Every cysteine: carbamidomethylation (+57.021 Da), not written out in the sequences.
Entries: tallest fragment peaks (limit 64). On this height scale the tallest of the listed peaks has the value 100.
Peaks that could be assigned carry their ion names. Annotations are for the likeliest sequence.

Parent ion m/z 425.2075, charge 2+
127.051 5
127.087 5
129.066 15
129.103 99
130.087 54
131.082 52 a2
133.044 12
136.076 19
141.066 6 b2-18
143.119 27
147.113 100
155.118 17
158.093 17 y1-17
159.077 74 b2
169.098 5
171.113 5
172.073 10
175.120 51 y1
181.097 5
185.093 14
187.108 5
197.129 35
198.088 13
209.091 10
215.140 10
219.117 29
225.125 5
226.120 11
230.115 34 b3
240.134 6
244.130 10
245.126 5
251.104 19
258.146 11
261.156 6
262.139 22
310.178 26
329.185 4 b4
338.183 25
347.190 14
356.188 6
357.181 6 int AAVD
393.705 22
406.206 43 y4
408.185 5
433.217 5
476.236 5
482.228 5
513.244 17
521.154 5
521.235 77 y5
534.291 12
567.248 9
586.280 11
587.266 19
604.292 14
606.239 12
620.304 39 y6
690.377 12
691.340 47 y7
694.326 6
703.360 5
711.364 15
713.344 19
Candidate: SAAVDSSGR, probability 0.98
Precursor mass error: +1.9 ppm
Backbone bonds with an ion: 5 of 8
Observed mass: 848.400 Da
Residues the ladder does not order: S1-A2, S6-G8

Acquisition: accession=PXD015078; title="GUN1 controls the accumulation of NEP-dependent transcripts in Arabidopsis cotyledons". The sample was taken from Arabidopsis thaliana. Recorded for this sample: strain: Col-0; genotype: wild type; material: seedlings (cotyledons); treatment: none (no lincomycin); time: 6 days after sowing; extract: soluble protein fraction. Digested with trypsin. The data come from Q Exactive.